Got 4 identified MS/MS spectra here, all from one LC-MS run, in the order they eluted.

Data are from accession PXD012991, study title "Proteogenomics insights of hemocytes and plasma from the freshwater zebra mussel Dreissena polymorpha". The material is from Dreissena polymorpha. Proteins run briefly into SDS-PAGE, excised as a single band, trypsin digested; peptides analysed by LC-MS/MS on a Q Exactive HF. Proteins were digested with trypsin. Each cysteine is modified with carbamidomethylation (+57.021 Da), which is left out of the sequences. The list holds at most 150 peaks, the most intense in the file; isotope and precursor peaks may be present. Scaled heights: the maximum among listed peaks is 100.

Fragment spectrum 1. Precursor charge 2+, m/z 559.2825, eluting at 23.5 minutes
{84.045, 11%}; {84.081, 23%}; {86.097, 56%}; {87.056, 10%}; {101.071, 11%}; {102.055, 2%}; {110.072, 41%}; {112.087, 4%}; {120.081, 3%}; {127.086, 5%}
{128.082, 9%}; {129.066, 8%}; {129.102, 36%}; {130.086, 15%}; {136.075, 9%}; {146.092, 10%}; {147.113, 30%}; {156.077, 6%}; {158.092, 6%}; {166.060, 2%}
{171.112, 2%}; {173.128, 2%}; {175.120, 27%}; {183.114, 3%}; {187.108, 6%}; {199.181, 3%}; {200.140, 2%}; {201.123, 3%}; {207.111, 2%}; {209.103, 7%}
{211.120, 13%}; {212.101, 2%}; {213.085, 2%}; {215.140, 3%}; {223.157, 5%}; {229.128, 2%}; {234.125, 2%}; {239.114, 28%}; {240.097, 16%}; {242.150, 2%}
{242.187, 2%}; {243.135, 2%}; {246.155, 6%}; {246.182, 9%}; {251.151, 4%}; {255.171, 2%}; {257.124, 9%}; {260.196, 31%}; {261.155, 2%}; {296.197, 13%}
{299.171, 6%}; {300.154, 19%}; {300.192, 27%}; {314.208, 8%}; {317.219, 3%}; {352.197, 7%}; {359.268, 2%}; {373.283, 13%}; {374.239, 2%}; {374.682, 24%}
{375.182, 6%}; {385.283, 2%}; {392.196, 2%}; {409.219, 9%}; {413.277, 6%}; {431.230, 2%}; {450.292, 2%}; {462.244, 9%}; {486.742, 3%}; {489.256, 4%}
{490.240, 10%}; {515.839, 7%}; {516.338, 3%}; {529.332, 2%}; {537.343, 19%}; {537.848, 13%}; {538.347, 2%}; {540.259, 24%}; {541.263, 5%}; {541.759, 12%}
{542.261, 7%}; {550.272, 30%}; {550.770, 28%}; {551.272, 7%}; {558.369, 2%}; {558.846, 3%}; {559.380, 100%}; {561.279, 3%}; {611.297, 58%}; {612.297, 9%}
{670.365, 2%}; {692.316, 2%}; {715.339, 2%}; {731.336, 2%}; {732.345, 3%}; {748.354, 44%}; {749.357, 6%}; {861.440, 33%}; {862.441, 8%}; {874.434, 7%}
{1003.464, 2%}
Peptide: QQLHAMYAR - 99%
PTMs: none | Chemical formula: C48H76N16O13S | Matched intensity: 50% | From protein: Pyruvate kinase (DPMN_181123, A0A9D4I507) | Measured neutral mass: 1116.550 Da
Identified fragments: y1+ +R at 175.12, y2+ +A at 246.16, y3+ +Y at 409.22, y4+ +M at 540.26, y5+ +A at 611.30, y6+ +H at 748.35, y6++ at 374.68, y7+ +L at 861.44, b2+ +QQ at 257.12, y1-NH3+ at 158.09, y3-NH3+ at 392.20, y8-NH3++ at 486.74, b2-H2O+ at 239.11, b2-NH3+ at 240.10, b3-H2O+ at 352.20, b4-H2O+ at 489.26, b4-NH3+ at 490.24, b5-NH3+ at 561.28, b6-NH3+ at 692.32, a1+ at 101.07, a2+ at 229.13, precursor-H2O++ at 550.27, int. HA at 209.10, int. LH-CO at 223.16, int. QL at 242.15, int. LH at 251.15, Q-NH3 immonium at 84.05, L/I immonium at 86.10, H immonium at 110.07, R-NH3 immonium at 112.09, Y immonium at 136.08, y6++ iso1 at 375.18, y4+ iso1 at 541.26, precursor-H2O++ iso1 at 550.77, precursor-H2O++ iso2 at 551.27, y5+ iso1 at 612.30, y6+ iso1 at 749.36, y7+ iso1 at 862.44

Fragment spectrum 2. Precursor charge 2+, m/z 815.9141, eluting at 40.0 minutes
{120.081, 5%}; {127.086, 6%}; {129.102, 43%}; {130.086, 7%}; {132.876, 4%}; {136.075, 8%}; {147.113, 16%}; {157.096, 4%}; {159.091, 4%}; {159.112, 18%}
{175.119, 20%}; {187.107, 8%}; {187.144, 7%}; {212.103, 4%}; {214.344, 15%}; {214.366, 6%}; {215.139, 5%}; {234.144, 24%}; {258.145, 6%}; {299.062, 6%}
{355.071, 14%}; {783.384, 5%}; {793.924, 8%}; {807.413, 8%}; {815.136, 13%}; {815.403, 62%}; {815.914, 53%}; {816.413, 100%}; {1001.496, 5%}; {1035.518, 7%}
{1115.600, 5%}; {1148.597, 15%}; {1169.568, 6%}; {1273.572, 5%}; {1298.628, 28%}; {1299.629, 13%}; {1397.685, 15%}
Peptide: SVAEELDRTPAEVSK - 90%
PTMs: none | Chemical formula: C68H115N19O27 | Matched intensity: 61% | Measured neutral mass: 1629.814 Da
Identified fragments: y1+ +K at 147.11, y2+ +S at 234.14, y10+ at 1115.60, b2+ +SV at 187.11, b3+ +A at 258.15, b9+ at 1001.50, b11+ +PA at 1169.57, b12+ +E at 1298.63, b13+ +V at 1397.69, y1-H2O+ at 129.10, y1-NH3+ at 130.09, a2+ at 159.11, precursor-NH3++ at 807.41, precursor++ at 815.91, precursor++ iso1 at 816.41, b12+ iso1 at 1299.63

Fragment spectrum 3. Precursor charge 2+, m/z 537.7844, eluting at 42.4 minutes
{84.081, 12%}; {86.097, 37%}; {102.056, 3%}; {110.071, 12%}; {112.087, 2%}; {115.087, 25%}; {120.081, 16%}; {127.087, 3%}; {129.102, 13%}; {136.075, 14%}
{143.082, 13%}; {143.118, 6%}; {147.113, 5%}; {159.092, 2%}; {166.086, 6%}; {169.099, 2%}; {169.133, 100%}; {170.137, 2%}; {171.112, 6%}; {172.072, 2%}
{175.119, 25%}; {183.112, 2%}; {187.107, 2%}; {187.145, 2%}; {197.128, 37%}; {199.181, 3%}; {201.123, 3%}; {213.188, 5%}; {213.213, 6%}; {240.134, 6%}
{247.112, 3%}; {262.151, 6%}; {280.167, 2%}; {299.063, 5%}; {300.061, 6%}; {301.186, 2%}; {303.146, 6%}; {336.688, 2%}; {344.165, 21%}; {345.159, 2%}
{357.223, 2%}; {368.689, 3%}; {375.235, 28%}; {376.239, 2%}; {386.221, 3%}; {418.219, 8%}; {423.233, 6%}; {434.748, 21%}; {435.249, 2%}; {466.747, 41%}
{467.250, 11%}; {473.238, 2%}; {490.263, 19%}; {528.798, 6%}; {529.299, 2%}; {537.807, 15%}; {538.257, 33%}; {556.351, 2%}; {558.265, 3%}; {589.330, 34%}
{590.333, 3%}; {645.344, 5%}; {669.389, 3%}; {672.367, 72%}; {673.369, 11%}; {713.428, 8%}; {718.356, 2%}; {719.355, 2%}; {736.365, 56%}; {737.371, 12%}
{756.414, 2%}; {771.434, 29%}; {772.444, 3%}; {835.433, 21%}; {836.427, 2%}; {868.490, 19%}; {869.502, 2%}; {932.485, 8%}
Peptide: AAPVM(ox)VDLSR - 99%
PTMs: oxidation on M5 | Chemical formula: C45H79N13O15S | Matched intensity: 75% | From protein: Tyrosine-protein kinase (DPMN_083913, A0A9D3Y9P6) | Measured neutral mass: 1073.554 Da
Identified fragments: y1+ +R at 175.12, y2+ +S at 262.15, y3+ +L at 375.24, y4+ +D at 490.26, y5+ +V at 589.33, y6+ +M(ox) at 736.37, y6++ at 368.69, y7+ +V at 835.43, y7++ at 418.22, y8+ +P at 932.49, y8++ at 466.75, b2+ +AA at 143.08, b3+ +P at 240.13, y3-H2O+ at 357.22, y4-NH3+ at 473.24, y6-CH4SO+ at 672.37, y6-H2O+ at 718.36, y6-CH4SO++ at 336.69, y7-CH4SO+ at 771.43, y7-CH4SO++ at 386.22, y8-CH4SO+ at 868.49, y8-CH4SO++ at 434.75, a2+ at 115.09, int. AP at 169.10, int. PV-CO at 169.13, int. LS-H2O at 183.11, int. PV at 197.13, int. LS at 201.12, int. VM(ox) at 247.11, int. PVM(ox) at 344.17, L/I immonium at 86.10, R-NH3 immonium at 112.09, int. PV-CO iso1 at 170.14, y3+ iso1 at 376.24, y8-CH4SO++ iso1 at 435.25, y8++ iso1 at 467.25, y5+ iso1 at 590.33, y6-CH4SO+ iso1 at 673.37, y6+ iso1 at 737.37, y7-CH4SO+ iso1 at 772.44

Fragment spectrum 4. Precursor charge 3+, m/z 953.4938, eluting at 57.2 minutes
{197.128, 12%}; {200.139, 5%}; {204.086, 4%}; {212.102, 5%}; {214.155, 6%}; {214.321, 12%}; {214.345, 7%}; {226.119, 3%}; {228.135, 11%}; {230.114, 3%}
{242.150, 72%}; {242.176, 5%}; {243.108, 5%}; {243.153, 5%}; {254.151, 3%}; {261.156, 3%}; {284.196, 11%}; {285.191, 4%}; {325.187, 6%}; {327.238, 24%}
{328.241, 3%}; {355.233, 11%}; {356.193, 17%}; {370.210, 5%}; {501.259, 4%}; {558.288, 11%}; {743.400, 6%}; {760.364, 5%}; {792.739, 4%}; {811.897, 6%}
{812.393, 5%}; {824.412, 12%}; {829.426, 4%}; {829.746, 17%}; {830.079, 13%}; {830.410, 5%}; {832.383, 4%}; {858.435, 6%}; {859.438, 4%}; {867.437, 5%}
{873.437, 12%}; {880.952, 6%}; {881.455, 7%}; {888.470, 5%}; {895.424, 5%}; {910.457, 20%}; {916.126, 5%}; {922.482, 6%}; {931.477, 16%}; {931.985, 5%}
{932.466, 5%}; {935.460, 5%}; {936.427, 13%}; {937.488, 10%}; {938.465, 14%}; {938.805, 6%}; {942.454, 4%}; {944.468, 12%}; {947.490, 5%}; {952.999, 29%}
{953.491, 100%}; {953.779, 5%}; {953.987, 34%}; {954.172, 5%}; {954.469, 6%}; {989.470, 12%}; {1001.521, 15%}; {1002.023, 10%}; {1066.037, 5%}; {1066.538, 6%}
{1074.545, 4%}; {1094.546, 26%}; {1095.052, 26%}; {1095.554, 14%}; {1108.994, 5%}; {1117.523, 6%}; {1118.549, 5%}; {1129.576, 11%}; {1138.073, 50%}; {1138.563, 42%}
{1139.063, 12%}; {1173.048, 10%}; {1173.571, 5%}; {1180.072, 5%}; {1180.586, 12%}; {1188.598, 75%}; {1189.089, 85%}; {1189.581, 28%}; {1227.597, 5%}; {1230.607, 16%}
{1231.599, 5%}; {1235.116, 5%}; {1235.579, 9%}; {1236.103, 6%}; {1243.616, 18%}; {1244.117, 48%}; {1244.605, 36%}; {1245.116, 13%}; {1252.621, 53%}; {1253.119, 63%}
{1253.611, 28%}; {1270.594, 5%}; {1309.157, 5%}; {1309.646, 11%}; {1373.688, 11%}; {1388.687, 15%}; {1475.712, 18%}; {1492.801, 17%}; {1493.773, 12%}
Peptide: IGAIQTSGEQLLKEEHYASETIRER - 90%
PTMs: none | Chemical formula: C122H200N36O43 | Matched intensity: 56% | From protein: SH3 domain-containing protein (DPMN_194384, A0A9D3XYY4) | Measured neutral mass: 2857.460 Da
Identified fragments: y12++ at 760.36, y13++ +K at 824.41, y14++ +L at 880.95, y15++ +L at 937.49, y16++ +Q at 1001.52, y17++ +E at 1066.04, y18++ +G at 1094.55, y19++ +S at 1138.07, y20++ +T at 1188.60, y21++ +Q at 1252.62, y22++ +I at 1309.16, b3+ +IGA at 242.15, b4+ +I at 355.23, y7-NH3+ at 873.44, y8-NH3+ at 944.47, y10-H2O+ at 1243.62, y19-NH3++ at 1129.58, y20-NH3++ at 1180.07, y21-NH3++ at 1244.12, a3+ at 214.16, a4+ at 327.24, precursor-H2O+++ at 947.49, precursor+++ at 953.49, int. QT-H2O at 212.10, int. QT at 230.11, int. GAIQ at 370.21, b3+ iso1 at 243.15, a4+ iso1 at 328.24, y14++ iso1 at 881.46, y16++ iso1 at 1002.02, y17++ iso1 at 1066.54, y18++ iso1 at 1095.05, y18++ iso2 at 1095.55, y20++ iso1 at 1189.09, y20++ iso2 at 1189.58, y21++ iso1 at 1253.12, y21++ iso2 at 1253.61